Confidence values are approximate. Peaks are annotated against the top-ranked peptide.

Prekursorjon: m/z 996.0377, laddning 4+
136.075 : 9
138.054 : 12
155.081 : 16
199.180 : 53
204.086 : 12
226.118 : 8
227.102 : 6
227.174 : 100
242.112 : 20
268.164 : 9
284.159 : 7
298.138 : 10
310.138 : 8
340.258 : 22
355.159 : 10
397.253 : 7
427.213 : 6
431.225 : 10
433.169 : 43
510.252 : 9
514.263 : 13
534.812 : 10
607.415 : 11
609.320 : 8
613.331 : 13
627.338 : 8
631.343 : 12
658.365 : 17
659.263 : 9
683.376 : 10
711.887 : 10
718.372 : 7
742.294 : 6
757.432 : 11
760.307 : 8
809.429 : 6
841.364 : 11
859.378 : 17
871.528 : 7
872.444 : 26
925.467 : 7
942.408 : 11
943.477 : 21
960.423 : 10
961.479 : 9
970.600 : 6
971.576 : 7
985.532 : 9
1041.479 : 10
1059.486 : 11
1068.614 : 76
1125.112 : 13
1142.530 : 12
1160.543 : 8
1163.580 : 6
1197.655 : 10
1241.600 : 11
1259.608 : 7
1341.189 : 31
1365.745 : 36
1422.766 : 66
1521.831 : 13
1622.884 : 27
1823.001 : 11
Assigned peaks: 397.253 y3, 658.365 y5, 757.432 y6, 1068.614 y9, 534.812 y9++, 1197.655 y10, 1365.745 y12, 683.376 y12++, 1422.766 y13, 711.887 y13++, 1521.831 y14, 1622.884 y15, 1823.001 y17, 1125.112 y21++, 1341.189 y25++, 227.174 b2, 340.258 b3, 607.415 b6, 871.528 b8, 970.600 b9, 199.180 a2, 155.081 PG internal, 226.118 APG internal, 227.102 PE internal, 268.164 LPG internal, 298.138 PAE internal, 355.159 GPAE internal, 431.225 PGIY internal, 433.169 PGYD internal, 609.320 PAEPTL internal, 631.343 PGIYTV internal, 659.263 PGYDPE internal, 136.075 immonium Y
Candidate sequences: {"LLLPGIYTVSATAPGYDPETVTVTVGPAEPTLVNFHLK": "90%"}
Molecular formula: C185H290N42O55 | Error: +0.8 ppm | Intensity explained: 68% | Bond coverage: 17 of 37 | Protein: Carboxypeptidase N catalytic chain (CPN1, P15169) | Protein positions: 379-416 | Protein's organism: Homo sapiens | Measured neutral mass: 3980.122 Da

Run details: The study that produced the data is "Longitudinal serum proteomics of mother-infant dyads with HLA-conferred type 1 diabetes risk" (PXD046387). The specimen is from Homo sapiens. Conditions of this sample: material: serum; clinical group: HLA-conferred type 1 diabetes risk; time: time of delivery. Cleaved with trypsin. The spectra come from Q Exactive HF, and fragmentation was by HCD.